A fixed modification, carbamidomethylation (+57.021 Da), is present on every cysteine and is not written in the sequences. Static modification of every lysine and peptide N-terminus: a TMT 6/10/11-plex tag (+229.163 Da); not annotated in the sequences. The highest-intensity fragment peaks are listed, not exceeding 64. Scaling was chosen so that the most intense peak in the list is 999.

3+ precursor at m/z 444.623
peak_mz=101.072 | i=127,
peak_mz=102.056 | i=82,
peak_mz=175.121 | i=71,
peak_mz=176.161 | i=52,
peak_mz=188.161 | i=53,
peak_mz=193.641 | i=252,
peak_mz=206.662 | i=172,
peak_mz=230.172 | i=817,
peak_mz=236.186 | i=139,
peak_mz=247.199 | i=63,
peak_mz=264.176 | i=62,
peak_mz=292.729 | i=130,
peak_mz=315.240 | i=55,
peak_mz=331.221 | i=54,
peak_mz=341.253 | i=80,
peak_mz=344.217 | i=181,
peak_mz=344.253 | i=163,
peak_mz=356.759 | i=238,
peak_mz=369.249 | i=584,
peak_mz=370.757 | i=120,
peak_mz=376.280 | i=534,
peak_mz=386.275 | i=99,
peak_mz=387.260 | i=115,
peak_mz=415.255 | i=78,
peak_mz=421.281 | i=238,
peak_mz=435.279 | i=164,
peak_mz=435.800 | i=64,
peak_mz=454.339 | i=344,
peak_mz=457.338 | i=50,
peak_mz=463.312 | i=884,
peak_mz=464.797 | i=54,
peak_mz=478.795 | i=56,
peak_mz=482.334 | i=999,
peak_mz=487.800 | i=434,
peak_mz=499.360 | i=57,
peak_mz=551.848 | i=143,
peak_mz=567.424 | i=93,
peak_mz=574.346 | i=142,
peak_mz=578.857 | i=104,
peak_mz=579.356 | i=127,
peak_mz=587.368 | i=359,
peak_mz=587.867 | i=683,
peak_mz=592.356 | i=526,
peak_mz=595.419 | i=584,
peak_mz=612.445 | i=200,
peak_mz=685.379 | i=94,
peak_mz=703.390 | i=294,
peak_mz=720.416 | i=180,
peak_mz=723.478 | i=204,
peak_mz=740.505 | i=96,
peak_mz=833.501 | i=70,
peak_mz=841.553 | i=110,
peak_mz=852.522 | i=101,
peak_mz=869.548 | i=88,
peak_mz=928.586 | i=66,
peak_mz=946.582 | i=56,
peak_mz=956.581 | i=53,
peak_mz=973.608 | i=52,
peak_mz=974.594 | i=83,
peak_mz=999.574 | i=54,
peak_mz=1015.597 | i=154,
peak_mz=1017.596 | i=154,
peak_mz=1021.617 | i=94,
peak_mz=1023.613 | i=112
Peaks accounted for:
m/z 482.334: b2-NH3+
m/z 463.312: y2+
m/z 230.172: cleaved tag
m/z 595.419: b3-NH3+
m/z 376.280: y1+
m/z 592.356: y3+
m/z 703.390: y4-NH3+
m/z 193.641: b1++
m/z 723.478: b4-NH3+
m/z 612.445: b3+
m/z 720.416: y4+
m/z 435.279: b5++
m/z 574.346: y3-H2O+
m/z 101.072: Imm-Q
m/z 370.757: b4++
m/z 841.553: a5+
m/z 852.522: b5-NH3+
m/z 386.275: b1+
m/z 740.505: b4+
m/z 869.548: b5+
m/z 102.056: Imm-E
m/z 833.501: y5+
m/z 928.586: a6+
m/z 499.360: b2+
m/z 946.582: y6+
m/z 478.795: b6++
m/z 956.581: b6+
First choice: RLLQESK [near certain, 99%]
Mods: only the fixed ones; Molecular formula: C53[13C]8H108N14[15N]2O16; Monoisotopic mass: 1330.8338 Da; Share of listed intensity explained: 55%; Order not shown by the fragments: none

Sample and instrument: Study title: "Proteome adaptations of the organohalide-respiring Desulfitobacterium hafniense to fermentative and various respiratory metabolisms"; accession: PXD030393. Biological source: Desulfitobacterium hafniense DCB-2. Recorded for this sample: strain: DCB-2; material: cells; extract: OFF-Gel peptide fraction; fraction: 12. The protease here was trypsin. Mass spectrometer: Orbitrap Fusion Lumos. Fragmentation method: HCD.